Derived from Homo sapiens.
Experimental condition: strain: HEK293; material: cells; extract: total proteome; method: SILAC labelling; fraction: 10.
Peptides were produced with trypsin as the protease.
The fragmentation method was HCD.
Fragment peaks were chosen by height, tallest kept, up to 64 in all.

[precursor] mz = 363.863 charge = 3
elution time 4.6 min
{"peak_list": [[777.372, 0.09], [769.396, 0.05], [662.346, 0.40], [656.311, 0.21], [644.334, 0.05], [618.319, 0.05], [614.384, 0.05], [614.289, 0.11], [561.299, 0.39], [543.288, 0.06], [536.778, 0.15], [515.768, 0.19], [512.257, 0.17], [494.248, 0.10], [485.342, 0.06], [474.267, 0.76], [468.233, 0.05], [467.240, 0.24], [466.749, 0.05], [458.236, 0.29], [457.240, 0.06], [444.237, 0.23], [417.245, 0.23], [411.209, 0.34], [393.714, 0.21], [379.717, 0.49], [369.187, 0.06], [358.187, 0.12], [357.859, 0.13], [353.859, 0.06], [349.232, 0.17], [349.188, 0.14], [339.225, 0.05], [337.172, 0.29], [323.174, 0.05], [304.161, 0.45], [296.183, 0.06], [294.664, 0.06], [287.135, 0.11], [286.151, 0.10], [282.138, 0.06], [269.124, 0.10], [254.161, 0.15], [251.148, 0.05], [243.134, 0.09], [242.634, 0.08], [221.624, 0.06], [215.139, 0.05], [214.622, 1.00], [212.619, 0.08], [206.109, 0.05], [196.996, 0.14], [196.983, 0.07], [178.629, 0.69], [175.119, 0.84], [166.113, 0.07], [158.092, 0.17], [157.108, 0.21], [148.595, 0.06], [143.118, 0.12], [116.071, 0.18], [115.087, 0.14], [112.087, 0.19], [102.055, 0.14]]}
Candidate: RRDTSGLER - 99%
Modified residues: none; Monoisotopic mass: 1088.5687 Da; Cleavages seen: 8 of 8; Organism: Homo sapiens; Order not shown by the fragments: none
Matched peaks: [(102.055, "imm E"), (112.087, "imm R-NH3"), (148.595, "b2-NH3^2"), (157.108, "b2^2"), (158.092, "y1-NH3"), (175.119, "y1"), (206.109, "b3-NH3^2"), (214.622, "b3^2"), (215.139, "int. LE-CO"), (243.134, "int. LE"), (286.151, "y2-H2O"), (287.135, "y2-NH3"), (296.183, "b2-NH3"), (304.161, "y2"), (337.172, "b6^2"), (357.859, "prec-H2O^3"), (358.187, "prec-NH3^3"), (393.714, "b7^2"), (411.209, "b3-NH3"), (417.245, "y3"), (457.240, "y4-NH3"), (458.236, "b8^2"), (467.240, "y8^2"), (474.267, "y4"), (512.257, "b4-NH3"), (543.288, "y5-H2O"), (561.299, "y5"), (644.334, "y6-H2O"), (656.311, "b6-NH3"), (662.346, "y6"), (769.396, "b7-NH3"), (777.372, "y7")]